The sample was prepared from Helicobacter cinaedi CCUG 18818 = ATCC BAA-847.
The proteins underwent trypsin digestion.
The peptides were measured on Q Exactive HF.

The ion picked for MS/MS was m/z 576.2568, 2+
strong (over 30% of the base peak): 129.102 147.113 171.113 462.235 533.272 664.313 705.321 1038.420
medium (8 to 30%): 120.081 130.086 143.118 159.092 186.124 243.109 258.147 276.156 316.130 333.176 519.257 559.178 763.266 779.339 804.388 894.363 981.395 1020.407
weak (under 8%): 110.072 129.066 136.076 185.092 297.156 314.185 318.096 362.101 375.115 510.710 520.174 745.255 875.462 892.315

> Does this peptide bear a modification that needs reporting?
No, there is none to report.

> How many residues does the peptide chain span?
10 residues long.

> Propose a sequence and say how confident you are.
IGSDDMAWEK (secure, 99%)

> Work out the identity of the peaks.
y1 (147.113), y2 (276.156), y3 (462.235), y4 (533.272), y5 (664.313), y6 (779.339), y7 (894.363), y8 (981.395), y9 (1038.420), b2 (171.113), b3 (258.147), y1-18 (129.102), y1-17 (130.086), y9-18 (1020.407), y9-18^2+ (510.710), a2 (143.118), int WE (316.130), int SDD (318.096), int DDM (362.101), int GSDD (375.115), Imm-W (159.092)

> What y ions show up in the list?
y1, y2, y3, y4, y5, y6, y7, y8 and y9.

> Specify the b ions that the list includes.
b2 and b3.

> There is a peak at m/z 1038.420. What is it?
m/z 1038.420 represents y9, namely the last 9 residues (GSDDMAWEK), charge 1+.

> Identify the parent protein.
Group 3 truncated hemoglobin ctb (HCBAA847_1280, A0AAI8MMU9), residues 39 to 48.